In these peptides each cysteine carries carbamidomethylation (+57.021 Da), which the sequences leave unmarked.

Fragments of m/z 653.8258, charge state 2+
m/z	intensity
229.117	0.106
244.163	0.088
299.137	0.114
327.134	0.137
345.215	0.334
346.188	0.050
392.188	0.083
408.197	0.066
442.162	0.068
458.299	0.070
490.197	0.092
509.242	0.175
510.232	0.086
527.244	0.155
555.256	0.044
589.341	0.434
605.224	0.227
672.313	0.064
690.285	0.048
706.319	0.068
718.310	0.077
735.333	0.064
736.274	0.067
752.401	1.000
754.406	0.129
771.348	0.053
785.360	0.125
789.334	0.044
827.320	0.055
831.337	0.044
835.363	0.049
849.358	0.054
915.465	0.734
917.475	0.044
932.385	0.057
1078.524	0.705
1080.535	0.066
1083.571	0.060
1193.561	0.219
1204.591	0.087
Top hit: LDYYYMITPK, probability 99%
PTMs: none
Monoisotopic mass: 1305.6315 Da
Precursor mass error: +4.2 ppm
Matched intensity: 76%
Bonds covered: 8 of 9
Organism: Flavobacterium johnsoniae
Order not fixed by the main ion series: P9-K10
Fragment matches: {"752.401": "y6", "915.465": "y7", "1078.524": "y8", "589.341": "y5", "345.215": "y3", "605.224": "internal DYYY", "1193.561": "y9", "509.242": "internal YMIT", "327.134": "internal YY", "229.117": "b2", "490.197": "internal YYY", "244.163": "y2", "392.188": "b3", "718.310": "b5", "458.299": "y4", "442.162": "internal DYY", "408.197": "internal YMI", "849.358": "b6", "555.256": "b4", "831.337": "b6-18"}

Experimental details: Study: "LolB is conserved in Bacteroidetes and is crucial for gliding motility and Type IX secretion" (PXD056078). Taxonomy: Flavobacterium johnsoniae. Digested with trypsin. Mass spectrometer used: timsTOF Pro.